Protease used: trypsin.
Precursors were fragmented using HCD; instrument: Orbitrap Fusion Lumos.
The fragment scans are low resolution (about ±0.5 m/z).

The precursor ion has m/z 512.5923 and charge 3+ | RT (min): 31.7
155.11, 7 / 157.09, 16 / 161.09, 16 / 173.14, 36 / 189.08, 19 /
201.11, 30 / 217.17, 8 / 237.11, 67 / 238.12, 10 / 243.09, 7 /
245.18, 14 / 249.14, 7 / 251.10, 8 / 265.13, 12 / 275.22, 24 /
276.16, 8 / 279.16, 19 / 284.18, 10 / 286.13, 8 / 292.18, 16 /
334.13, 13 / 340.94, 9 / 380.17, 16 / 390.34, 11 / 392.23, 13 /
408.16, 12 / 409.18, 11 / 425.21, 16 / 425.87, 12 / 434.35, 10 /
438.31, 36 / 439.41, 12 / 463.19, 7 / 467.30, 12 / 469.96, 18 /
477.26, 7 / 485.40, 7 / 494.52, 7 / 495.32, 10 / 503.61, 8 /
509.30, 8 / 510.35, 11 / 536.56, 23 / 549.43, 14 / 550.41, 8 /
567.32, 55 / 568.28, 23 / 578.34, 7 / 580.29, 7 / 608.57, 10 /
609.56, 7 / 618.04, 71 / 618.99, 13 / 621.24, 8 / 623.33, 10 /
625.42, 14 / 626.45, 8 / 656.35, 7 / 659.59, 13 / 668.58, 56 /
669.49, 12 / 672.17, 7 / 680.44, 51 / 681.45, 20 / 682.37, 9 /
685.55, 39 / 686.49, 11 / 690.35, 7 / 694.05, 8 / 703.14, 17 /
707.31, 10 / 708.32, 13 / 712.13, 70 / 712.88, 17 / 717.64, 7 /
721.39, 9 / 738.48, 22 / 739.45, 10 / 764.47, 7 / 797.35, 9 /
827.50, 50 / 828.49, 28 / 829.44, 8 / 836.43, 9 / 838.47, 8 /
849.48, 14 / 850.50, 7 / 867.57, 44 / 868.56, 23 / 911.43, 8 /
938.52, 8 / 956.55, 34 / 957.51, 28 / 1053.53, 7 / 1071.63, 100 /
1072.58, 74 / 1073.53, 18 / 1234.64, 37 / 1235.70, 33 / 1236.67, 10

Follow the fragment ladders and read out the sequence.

The precursor ion (m/z 512.5923, charge 3+) has a neutral mass of 1534.755 Da.

y series | from C-terminus | start H2O + H+ (19.018):
y2 275.22: +256.20 = a mass that would fit K/Q + K/Q
y3 438.31: +163.09 = Y
y4 567.32: +129.01 = E
y5 680.44: +113.12 = L/I
y6 827.50: +147.06 = F
y7 956.55: +129.05 = E
y8 1071.63: +115.08 = D
y9 1234.64: +163.01 = Y
Taking the last y ion from MH+ leaves 301.12 = a gap that could be D + W

b ions: N-terminus first, starting mass one proton (1.007):
b2 201.11: +200.10 = a gap that could be A + E, or C + P, or L/I + S, or T + V
b(n) 580.29: +379.18 = residues left unassigned

The complement of y 1234.64 lies 101.02 from b 201.11: T

Combined: [200.10 Da]TYDEFLEY[256.20 Da]. These steps give only the mass of each gap. L stands for leucine or isoleucine, which have the same mass.

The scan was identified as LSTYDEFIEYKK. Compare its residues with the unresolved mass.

200.10: LS, 200.116 by calculation
256.20: KK, 256.190 by calculation
Calculated mass 1534.756 Da; observed 1534.755 Da.

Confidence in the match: confident, 99%
Fragment assignments:
173.14  a2
201.11  b2
275.22  y2
284.18  b3-H2O or y4^2+
340.94  y5^2+
438.31  y3
439.41  y3 M+1
485.40  b8^2+
536.56  y8^2+
567.32  y4
568.28  y4 M+1
580.29  b5
618.04  y9^2+
668.58  y10^2+
680.44  y5
681.45  y5 M+1
712.13  y11^2+
827.50  y6
828.49  y6 M+1
838.47  b7-H2O
956.55  y7
1053.53  y8-H2O
1071.63  y8
1072.58  y8 M+1
1234.64  y9
1235.70  y9 M+1